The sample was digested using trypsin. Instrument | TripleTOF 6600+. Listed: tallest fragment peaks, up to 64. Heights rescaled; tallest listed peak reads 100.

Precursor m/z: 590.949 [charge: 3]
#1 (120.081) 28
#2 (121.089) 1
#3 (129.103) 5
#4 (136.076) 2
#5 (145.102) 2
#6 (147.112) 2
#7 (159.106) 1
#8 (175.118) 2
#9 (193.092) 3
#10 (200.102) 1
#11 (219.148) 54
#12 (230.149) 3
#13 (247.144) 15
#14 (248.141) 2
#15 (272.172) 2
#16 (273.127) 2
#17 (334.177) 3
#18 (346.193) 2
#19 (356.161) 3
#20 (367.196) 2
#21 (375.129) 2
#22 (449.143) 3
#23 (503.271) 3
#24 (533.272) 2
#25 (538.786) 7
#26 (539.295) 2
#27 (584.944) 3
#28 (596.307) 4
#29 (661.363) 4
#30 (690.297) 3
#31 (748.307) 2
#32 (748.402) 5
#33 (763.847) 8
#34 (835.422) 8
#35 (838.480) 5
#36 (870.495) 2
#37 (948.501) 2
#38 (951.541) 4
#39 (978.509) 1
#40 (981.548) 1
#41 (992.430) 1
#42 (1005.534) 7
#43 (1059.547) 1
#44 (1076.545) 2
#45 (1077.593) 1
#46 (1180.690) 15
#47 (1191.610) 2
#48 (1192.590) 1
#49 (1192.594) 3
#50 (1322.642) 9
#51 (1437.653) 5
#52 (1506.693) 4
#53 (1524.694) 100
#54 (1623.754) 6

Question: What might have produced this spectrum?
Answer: FVSDMDAGLSSKEQTR
Posterior probability: 99%

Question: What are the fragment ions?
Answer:
* 120.081 = immonium F
* 175.118 = y1
* 219.148 = a2
* 247.144 = b2
* 334.177 = b3
* 503.271 = y9^2
* 533.272 = y4
* 538.786 = y10^2
* 584.944 = p-18^3
* 596.307 = y11^2
* 661.363 = y5
* 748.307 = b7-18
* 748.402 = y6
* 835.422 = y7
* 948.501 = y8
* 1005.534 = y9
* 1059.547 = y10-17
* 1191.610 = y11
* 1322.642 = y12
* 1437.653 = y13
* 1506.693 = y14-18
* 1524.694 = y14
* 1623.754 = y15

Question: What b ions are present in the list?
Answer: b2 and b3.

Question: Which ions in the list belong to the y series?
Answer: y1, y4, y5, y6, y7, y8, y9, y10, y11, y12, y13, y14 and y15.

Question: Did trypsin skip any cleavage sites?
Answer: 1 altogether: after K12.

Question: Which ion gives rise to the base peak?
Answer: m/z 1524.694 is identified as y14, representing the last 14 residues (SDMDAGLSSKEQTR), charge 1+.